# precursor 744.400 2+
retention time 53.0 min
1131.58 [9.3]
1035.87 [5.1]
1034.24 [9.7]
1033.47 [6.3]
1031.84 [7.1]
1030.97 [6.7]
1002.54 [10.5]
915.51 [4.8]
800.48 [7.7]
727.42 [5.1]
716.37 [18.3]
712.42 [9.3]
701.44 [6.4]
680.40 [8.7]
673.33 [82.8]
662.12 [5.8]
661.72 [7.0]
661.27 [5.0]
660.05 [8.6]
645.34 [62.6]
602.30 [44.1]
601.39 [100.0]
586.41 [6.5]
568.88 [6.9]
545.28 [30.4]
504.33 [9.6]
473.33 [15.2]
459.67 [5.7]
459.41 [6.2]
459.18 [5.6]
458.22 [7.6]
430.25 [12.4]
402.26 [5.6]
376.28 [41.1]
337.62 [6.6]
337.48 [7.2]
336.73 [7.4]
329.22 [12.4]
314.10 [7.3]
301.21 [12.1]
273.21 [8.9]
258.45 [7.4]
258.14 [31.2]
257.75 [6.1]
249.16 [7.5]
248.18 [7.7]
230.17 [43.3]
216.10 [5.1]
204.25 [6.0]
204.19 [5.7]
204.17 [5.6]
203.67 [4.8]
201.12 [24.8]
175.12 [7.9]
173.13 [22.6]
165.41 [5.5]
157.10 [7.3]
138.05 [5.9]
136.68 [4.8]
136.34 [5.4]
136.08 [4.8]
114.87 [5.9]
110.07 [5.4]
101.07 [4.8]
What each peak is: 601.39 y(3) | 230.17 intact tag | 376.28 y(1) | 258.14 b(3) | 201.12 b(2) | 173.13 a(2) | 1002.54 y(7) | 504.33 y(2) | 712.42 y(4)-17 | 1131.58 y(8) | 800.48 y(5) | 101.07 Q immonium | 915.51 y(6)
Rank 1: SLGVESDAQPQK(+229.16) (prob. 99%)
PTMs: a TMT 6/10/11-plex tag on K12 | Monoisotopic mass: 1486.7830 Da | Cleavages seen: 9 of 11 | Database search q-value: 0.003 | Stretches of unproven order: S1-L2, A8-Q9

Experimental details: Sample species: Mus musculus. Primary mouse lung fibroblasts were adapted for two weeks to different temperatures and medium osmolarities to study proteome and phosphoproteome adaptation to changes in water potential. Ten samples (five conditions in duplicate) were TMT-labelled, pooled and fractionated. Sample conditions: material: primary lung fibroblasts; tmt channels: control, hypoosmotic, hyperosmotic, low temperature, high temperature (duplicates) mixed in one run. The proteins had been digested by trypsin. These are HCD spectra acquired on Q Exactive.